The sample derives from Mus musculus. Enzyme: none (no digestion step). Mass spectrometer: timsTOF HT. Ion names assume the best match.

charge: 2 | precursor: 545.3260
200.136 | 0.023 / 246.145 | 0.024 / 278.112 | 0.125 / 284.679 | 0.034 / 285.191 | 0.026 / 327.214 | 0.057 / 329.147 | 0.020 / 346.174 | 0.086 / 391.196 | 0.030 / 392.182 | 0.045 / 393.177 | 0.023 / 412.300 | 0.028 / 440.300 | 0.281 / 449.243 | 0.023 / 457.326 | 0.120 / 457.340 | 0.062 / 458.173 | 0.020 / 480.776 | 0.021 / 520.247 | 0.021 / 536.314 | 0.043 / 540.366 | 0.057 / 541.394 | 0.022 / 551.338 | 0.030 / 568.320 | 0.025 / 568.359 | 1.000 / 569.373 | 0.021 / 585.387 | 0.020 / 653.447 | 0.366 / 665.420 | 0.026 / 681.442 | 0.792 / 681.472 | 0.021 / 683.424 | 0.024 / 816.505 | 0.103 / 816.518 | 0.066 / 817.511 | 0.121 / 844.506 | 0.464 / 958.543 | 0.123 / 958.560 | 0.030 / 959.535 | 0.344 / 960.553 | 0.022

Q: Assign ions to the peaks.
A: 246.145 -> y2 +NL; 327.214 -> b3 +RGI; 440.300 -> b4 +L; 568.359 -> b5 +Q; 284.679 -> b5++; 681.442 -> b6 +L; 844.506 -> b7 +Y; 958.543 -> b8 +N; 391.196 -> y3-H2O; 392.182 -> y3-NH3; 551.338 -> b5-NH3; 540.366 -> a5; 653.447 -> a6; 816.505 -> a7; 536.314 -> prec-H2O++; 278.112 -> int YN

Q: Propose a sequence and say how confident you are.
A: RGILQLYNL
Confidence: near certain

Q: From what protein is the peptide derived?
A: Very long chain fatty acid elongase 5 (Elovl5, Q8BHI7), residues 62 to 70.

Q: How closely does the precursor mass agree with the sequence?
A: The deviation from the calculated m/z of 545.3244 is +3.0 ppm.

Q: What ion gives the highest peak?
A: m/z 568.359, ion b5, the first 5 residues (RGILQ), charge 1+.

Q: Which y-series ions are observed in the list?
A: y2.